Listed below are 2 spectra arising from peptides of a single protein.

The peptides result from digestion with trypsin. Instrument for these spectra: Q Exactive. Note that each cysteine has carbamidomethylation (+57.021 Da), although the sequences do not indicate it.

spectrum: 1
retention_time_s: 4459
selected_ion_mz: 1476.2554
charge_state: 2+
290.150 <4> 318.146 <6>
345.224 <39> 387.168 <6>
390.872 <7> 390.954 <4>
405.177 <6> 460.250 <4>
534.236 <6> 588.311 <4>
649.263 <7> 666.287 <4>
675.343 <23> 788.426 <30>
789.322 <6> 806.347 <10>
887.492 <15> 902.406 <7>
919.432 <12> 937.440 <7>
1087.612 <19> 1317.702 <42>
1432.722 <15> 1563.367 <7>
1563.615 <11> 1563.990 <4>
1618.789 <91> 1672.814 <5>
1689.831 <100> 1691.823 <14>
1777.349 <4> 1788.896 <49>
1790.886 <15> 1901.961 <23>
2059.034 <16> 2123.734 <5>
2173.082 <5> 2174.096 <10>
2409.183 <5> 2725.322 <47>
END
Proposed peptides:
1. ILPGYSFNGTIVAGEDTESLVLSQDGIR (high, 99%)
Annotated peaks: {"internal PGY": 318.146, "y3": 345.224, "internal PGYS": 405.177, "y4": 460.250, "y5": 588.311, "internal PGYSFN": 666.287, "y6": 675.343, "y7": 788.426, "y8": 887.492, "y10": 1087.612, "y12": 1317.702, "y13": 1432.722, "y15": 1618.789, "y16-NH3": 1672.814, "y16": 1689.831, "y17": 1788.896, "y18": 1901.961, "y21": 2174.096, "y26": 2725.322}

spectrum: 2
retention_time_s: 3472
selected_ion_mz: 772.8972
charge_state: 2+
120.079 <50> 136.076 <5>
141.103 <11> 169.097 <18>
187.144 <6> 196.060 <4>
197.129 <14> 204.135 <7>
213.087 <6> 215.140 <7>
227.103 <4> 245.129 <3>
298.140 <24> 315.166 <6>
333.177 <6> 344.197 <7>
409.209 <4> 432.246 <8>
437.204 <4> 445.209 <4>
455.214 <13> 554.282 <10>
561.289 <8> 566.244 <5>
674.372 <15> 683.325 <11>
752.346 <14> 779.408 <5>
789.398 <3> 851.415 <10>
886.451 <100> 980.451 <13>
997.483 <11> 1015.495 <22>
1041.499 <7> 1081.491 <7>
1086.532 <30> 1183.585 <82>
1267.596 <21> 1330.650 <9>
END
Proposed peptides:
1. LTFPAEPDLEVEGK (high, 99%)
Annotated peaks: {"imm(F)": 120.079, "internal PA-CO": 141.103, "internal PA": 169.097, "a2": 187.144, "b2-H2O": 197.129, "y2": 204.135, "internal PD": 213.087, "b2": 215.140, "internal EP": 227.103, "internal FP": 245.129, "internal PAE": 298.140, "y3-H2O": 315.166, "y3": 333.177, "b3-H2O": 344.197, "y4": 432.246, "internal FPAE": 445.209, "internal EPDL": 455.214, "internal PDLEV": 554.282, "y5": 561.289, "y6": 674.372, "internal PDLEVE": 683.325, "y7": 789.398, "y8": 886.451, "y9-H2O": 997.483, "y9": 1015.495, "y10": 1086.532, "y11": 1183.585, "y12": 1330.650}

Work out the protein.
Efflux RND transporter periplasmic adaptor subunit (FUT82_12195, A0A0B7GRZ7, Treponema phagedenis).

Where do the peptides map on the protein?
LTFPAEPDLEVEGK (205-218), ILPGYSFNGTIVAGEDTESLVLSQDGIR (249-276).

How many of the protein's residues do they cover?
A total of 42 of 332 residues (13%).